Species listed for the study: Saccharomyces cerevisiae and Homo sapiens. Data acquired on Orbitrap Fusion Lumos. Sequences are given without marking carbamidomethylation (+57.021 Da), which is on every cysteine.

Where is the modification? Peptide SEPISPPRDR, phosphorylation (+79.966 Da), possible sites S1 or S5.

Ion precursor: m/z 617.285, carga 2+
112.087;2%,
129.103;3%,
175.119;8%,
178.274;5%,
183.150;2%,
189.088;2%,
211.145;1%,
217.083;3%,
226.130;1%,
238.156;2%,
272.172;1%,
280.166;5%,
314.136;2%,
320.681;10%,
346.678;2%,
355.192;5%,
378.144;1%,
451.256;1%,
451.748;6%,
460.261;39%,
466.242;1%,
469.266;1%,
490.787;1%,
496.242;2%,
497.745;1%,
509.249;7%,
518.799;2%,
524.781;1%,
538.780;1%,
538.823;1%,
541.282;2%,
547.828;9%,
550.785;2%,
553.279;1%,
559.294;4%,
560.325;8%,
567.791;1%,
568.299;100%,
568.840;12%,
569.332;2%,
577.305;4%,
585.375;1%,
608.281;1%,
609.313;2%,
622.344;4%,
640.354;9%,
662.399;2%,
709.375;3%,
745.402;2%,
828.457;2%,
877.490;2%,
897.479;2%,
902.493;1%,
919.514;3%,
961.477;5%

Evidence: b2 at 217.083, b3 at 314.136 and y8 2+ at 509.249. Fits S5. Does not fit S1. Site = S5; peptide = SEPIS[Phospho]PPRDR.

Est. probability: 99%
Fragment ions: parent-H3PO4 2+ 568.299, y8-H3PO4 2+ 460.261, y5 2+ 320.681, y5 640.354, y1 175.119, y8 2+ 509.249, b9-H3PO4 961.477, y6-H3PO4 2+ 355.192, y5-H2O 622.344, b2 217.083, y6-H3PO4 709.375, y8-H3PO4 919.514, b5-H3PO4 496.242, a2 189.088, internal PI-CO 183.150, immonium R-NH3 112.087, b3 314.136, parent-H2O 2+ 608.281, internal PPRD 466.242, y9-H3PO4 2+ 524.781, internal PI 211.145, internal PIS[Phospho] 378.144